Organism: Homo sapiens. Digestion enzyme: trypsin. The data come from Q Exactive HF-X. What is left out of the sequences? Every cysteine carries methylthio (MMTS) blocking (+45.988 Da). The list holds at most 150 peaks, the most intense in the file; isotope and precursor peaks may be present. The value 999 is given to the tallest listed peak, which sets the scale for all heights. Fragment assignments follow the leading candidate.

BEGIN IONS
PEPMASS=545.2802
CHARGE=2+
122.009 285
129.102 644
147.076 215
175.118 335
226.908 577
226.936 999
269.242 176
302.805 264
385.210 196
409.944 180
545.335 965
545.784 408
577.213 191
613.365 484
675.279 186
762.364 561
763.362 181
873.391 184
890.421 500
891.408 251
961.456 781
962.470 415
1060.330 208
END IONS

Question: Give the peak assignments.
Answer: 175.12 -> y1 +R, 613.37 -> y5, 762.36 -> y6 +C, 890.42 -> y7 +Q, 961.46 -> y8 +A, 873.39 -> y7-17, 763.36 -> y6 13C

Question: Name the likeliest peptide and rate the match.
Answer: KAQCPIVER (almost certain, 99%)

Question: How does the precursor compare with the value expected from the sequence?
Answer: The computed m/z is 545.2808; the error is therefore -1.1 ppm.